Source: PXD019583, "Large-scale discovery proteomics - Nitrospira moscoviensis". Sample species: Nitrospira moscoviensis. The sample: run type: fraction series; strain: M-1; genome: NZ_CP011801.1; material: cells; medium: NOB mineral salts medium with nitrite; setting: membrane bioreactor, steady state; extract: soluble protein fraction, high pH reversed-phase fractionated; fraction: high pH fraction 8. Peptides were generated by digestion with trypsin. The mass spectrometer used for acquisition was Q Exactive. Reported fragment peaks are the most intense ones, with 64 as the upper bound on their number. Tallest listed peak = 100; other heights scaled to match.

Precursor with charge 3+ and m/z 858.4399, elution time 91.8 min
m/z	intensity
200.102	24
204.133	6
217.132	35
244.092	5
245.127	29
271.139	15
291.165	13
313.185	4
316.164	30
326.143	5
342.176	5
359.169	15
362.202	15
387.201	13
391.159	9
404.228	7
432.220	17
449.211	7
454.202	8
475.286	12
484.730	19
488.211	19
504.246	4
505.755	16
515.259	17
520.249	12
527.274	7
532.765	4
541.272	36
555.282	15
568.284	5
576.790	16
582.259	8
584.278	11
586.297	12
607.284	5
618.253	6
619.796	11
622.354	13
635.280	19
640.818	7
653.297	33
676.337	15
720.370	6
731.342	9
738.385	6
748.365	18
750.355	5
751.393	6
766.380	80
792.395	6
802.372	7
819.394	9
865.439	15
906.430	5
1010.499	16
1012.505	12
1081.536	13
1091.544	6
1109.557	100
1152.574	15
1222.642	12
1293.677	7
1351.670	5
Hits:
* TSHQQALPFAAQAIPFNEFLASGK (confidence 99%)
PTMs: none | Theoretical neutral mass: 2572.3074 Da | Mass error: -3.7 ppm | Share of listed intensity explained: 85% | Order not fixed by the main ion series: T1-H3, G23-K24
Matched peaks: 200.102 = QA internal, 204.133 = y2, 217.132 = PF-CO internal, 244.092 = NE internal, 245.127 = PF internal, 271.139 = AAQ internal, 291.165 = y3, 313.185 = QAL internal, 316.164 = PFA internal, 326.143 = b3, 342.176 = AAQA internal, 359.169 = PFN internal, 362.202 = y4, 387.201 = PFAA internal, 391.159 = FNE internal, 432.220 = b8²⁺, 454.202 = b4, 475.286 = y5, 488.211 = PFNE internal, 504.246 = NEFL internal, 505.755 = b9²⁺, 515.259 = PFAAQ internal, 541.272 = b10²⁺, 555.282 = y10²⁺, 576.790 = b11²⁺, 582.259 = b5, 586.297 = PFAAQA internal, 622.354 = y6, 635.280 = b6-H2O, 640.818 = b12²⁺, 653.297 = b6, 676.337 = b13²⁺, 738.385 = a7, 748.365 = b7-H2O, 751.393 = y7, 766.380 = b7, 865.439 = y8, 1010.499 = b9, 1012.505 = y9, 1081.536 = b10, 1091.544 = y10-H2O, 1109.557 = y10, 1152.574 = b11, 1222.642 = y11, 1293.677 = y12, 1351.670 = b13